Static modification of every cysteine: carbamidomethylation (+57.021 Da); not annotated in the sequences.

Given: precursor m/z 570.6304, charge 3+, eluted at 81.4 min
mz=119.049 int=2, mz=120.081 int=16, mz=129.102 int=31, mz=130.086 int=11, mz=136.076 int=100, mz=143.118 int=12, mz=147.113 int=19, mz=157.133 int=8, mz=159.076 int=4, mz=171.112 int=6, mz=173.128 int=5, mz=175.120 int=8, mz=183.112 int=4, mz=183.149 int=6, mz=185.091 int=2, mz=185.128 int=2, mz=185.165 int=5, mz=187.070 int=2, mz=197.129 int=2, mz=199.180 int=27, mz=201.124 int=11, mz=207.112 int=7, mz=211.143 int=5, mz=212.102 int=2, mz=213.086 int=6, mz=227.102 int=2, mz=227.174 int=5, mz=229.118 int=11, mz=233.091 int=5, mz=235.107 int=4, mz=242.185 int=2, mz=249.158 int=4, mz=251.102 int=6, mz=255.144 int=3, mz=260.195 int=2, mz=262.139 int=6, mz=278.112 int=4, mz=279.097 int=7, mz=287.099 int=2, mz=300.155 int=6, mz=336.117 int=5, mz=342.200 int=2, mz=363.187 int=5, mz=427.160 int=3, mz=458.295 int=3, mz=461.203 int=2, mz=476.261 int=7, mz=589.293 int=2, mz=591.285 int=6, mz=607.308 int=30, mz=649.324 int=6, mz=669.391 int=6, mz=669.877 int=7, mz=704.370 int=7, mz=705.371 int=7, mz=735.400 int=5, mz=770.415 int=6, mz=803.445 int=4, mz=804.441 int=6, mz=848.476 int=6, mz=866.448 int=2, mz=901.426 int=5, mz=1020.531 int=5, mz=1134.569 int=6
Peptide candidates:
1) ILDAYNGDLKPFTDK: 0.99
PTMs: none | Calculated monoisotopic mass: 1708.8672 Da | Precursor error: +1.3 ppm | Share of listed intensity explained: 66% | Measured neutral mass: 1708.869 Da | Order not shown by the fragments: G7-D8, P11-F12
Fragment annotation:
mz=119.049 int=2 = unassigned, mz=120.081 int=16 = F immonium, mz=129.102 int=31 = y1-H2O, mz=130.086 int=11 = y1-NH3, mz=136.076 int=100 = Y immonium, mz=143.118 int=12 = unassigned, mz=147.113 int=19 = y1, mz=157.133 int=8 = unassigned, mz=159.076 int=4 = int. DA-CO, mz=171.112 int=6 = unassigned, mz=173.128 int=5 = unassigned, mz=175.120 int=8 = unassigned, mz=183.112 int=4 = unassigned, mz=183.149 int=6 = unassigned, mz=185.091 int=2 = unassigned, mz=185.128 int=2 = unassigned, mz=185.165 int=5 = unassigned, mz=187.070 int=2 = int. DA, mz=197.129 int=2 = unassigned, mz=199.180 int=27 = a2, mz=201.124 int=11 = int. LD-CO, mz=207.112 int=7 = int. AY-CO, mz=211.143 int=5 = unassigned, mz=212.102 int=2 = unassigned, mz=213.086 int=6 = unassigned, mz=227.102 int=2 = unassigned, mz=227.174 int=5 = b2, mz=229.118 int=11 = int. LD, mz=233.091 int=5 = unassigned, mz=235.107 int=4 = int. AY, mz=242.185 int=2 = int. LK, mz=249.158 int=4 = unassigned, mz=251.102 int=6 = unassigned, mz=255.144 int=3 = unassigned, mz=260.195 int=2 = unassigned, mz=262.139 int=6 = y2, mz=278.112 int=4 = int. YN, mz=279.097 int=7 = unassigned, mz=287.099 int=2 = int. NGD, mz=300.155 int=6 = int. LDA, mz=336.117 int=5 = unassigned, mz=342.200 int=2 = b3, mz=363.187 int=5 = y3, mz=427.160 int=3 = unassigned, mz=458.295 int=3 = unassigned, mz=461.203 int=2 = int. PFTD, mz=476.261 int=7 = unassigned, mz=589.293 int=2 = y5-H2O, mz=591.285 int=6 = unassigned, mz=607.308 int=30 = y5, mz=649.324 int=6 = y11 2+, mz=669.391 int=6 = unassigned, mz=669.877 int=7 = unassigned, mz=704.370 int=7 = unassigned, mz=705.371 int=7 = unassigned, mz=735.400 int=5 = y6, mz=770.415 int=6 = unassigned, mz=803.445 int=4 = unassigned, mz=804.441 int=6 = unassigned, mz=848.476 int=6 = y7, mz=866.448 int=2 = unassigned, mz=901.426 int=5 = unassigned, mz=1020.531 int=5 = y9, mz=1134.569 int=6 = y10

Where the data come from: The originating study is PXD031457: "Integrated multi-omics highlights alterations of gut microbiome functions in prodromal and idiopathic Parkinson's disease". Fecal proteins reduced (DTT), alkylated (iodoacetamide), SP3 bead clean-up, trypsin digestion, two peptide elution fractions; nanoLC on Acclaim PepMap C18 coupled via TriVersa NanoMate to Q Exactive HF, full MS 350-1550 m/z at 120,000 resolution, label-free. The proteins underwent trypsin digestion. The peptides were measured on Q Exactive HF.